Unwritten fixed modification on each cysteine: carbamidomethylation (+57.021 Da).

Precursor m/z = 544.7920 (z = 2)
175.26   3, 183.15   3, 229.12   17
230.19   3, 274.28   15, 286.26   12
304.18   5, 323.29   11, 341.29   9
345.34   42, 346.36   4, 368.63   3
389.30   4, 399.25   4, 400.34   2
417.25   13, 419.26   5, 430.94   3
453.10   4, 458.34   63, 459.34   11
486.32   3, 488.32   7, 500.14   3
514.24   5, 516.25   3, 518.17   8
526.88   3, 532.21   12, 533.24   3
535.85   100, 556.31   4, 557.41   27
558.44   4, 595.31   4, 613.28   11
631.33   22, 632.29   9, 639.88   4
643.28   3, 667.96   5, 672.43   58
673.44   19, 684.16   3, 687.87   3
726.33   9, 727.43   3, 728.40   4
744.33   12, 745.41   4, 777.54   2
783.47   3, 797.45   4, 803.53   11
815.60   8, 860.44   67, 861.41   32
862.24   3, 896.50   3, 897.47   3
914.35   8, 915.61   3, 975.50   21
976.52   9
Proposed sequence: IDGMDVLAVR
Confidence: 99%
Competing matches: n/a
PTMs: none | Molecular formula: C46H81N13O15S | Explained intensity: 83%
Labelled peaks:
175.26,y1
274.28,y2
345.34,y3
458.34,y4
557.41,y5
672.43,y6
803.53,y7
860.44,y8
975.50,y9
488.32,y9^2+
229.12,b2
286.26,b3
417.25,b4
532.21,b5
631.33,b6
744.33,b7
399.25,b4-H2O
514.24,b5-H2O
613.28,b6-H2O
726.33,b7-H2O
797.45,b8-H2O
896.50,b9-H2O
389.30,a4
535.85,parent-H2O^2+
459.34,y4 M+1
533.24,b5 M+1
558.44,y5 M+1
632.29,b6 M+1
673.44,y6 M+1
727.43,b7-H2O M+1
745.41,b7 M+1
861.41,y8 M+1
976.52,y9 M+1

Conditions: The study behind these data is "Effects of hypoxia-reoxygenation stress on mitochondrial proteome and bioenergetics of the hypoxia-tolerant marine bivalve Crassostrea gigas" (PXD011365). Sample organism: Magallana gigas. The sample: material: gill mitochondria; extract: phosphoprotein-enriched mitochondrial proteins. Digestion of the proteins employed trypsin. Fragments were measured at unit resolution, so match them within 0.5 m/z.